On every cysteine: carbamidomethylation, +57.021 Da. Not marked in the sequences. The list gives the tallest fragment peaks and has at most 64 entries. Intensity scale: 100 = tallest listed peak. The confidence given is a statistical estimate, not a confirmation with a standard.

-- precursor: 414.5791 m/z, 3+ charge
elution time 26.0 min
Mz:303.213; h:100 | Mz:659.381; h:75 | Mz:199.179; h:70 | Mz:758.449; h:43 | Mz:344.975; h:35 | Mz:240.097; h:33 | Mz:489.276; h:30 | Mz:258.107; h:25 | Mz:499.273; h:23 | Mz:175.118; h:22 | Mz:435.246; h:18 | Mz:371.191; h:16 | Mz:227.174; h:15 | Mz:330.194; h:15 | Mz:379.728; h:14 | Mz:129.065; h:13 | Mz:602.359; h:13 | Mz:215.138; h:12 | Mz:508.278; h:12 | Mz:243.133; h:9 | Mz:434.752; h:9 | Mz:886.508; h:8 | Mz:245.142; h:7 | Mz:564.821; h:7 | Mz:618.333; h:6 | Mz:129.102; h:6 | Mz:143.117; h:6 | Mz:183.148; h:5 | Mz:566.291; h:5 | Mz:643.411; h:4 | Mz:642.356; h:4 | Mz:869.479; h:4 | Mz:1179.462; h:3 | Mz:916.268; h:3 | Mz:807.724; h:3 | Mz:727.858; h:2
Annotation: 175.118 y1 +R, 303.213 y2 +K, 489.276 y4 +AD, 245.142 y4^2, 602.359 y5 +L, 659.381 y6 +G, 330.194 y6^2, 758.449 y7 +V, 379.728 y7^2, 886.508 y8 +Q, 508.278 y9^2 +E, 564.821 y10^2 +L, 227.174 b2 +LL, 642.356 y6-NH3, 869.479 y8-NH3, 434.752 y8-H2O^2, 435.246 y8-NH3^2, 499.273 y9-H2O^2, 199.179 a2, 215.138 int LE-CO, 240.097 int EQ-H2O, 243.133 int LE, 258.107 int EQ, 371.191 int LEQ
Putative peptide: LLEQVGLADKR
Reliability: 99%
Competing matches: none found
Mods: none
Elemental formula: C54H96N16O17
Monoisotopic mass: 1240.7139 Da
Matched intensity: 87%
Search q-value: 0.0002
Protein match: ABC transporter, ATP-binding protein (MSMEG_6309, A0R5T8)
Protein's organism: Mycolicibacterium smegmatis
Precursor neutral mass: 1240.715 Da
Order not shown by the fragments: A8-D9

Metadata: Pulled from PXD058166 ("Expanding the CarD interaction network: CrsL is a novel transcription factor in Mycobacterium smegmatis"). Sample: Mycolicibacterium smegmatis. Sample conditions: material: cells; genotype: wild type (untagged); time: stationary phase (24 h); medium: Middlebrook 7H9 with 0.2% glycerol and 0.05% Tween 80; extract: anti-FLAG immunoprecipitation eluate. The peptides come from proteins digested with trypsin. These are HCD spectra acquired on Orbitrap Fusion Lumos.